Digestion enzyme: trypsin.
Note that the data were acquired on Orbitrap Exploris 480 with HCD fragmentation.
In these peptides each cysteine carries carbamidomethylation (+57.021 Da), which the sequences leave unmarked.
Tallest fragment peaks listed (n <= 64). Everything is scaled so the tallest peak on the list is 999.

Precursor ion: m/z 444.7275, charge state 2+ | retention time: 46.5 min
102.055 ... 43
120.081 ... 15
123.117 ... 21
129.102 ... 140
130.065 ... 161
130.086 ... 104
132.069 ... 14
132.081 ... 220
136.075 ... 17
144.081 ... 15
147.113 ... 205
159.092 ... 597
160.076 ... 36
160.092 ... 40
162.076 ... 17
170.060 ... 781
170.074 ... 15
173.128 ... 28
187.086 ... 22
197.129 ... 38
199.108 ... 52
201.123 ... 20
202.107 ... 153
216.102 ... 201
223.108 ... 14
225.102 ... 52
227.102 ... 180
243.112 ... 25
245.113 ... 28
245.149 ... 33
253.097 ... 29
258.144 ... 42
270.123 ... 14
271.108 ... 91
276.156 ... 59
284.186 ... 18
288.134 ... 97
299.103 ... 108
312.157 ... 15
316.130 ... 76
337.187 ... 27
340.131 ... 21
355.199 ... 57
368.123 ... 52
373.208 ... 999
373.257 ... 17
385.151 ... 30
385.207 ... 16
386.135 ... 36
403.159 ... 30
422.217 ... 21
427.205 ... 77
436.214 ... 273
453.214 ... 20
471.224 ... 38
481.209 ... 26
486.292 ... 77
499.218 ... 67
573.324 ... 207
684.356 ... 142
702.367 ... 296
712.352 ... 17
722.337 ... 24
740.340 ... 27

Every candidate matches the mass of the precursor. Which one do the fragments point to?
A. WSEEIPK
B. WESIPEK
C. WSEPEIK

Answer: B, WESIPEK.

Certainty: very high
Explained peaks: 373.208 y3+; 159.092 imm(W); 702.367 y6+; 436.214 precursor-NH3++; 573.324 y5+; 147.113 y1+; 227.102 int(PE); 684.356 y6-H2O+; 129.102 y1-H2O+; 130.086 y1-NH3+; 288.134 a2+; 486.292 y4+; 316.130 b2+; 276.156 y2+; 355.199 y3-H2O+; 199.108 int(PE-CO); 102.055 imm(E); 258.144 y2-H2O+; 403.159 b3+; 385.151 b3-H2O+; 173.128 int(SI-CO); 201.123 int(SI)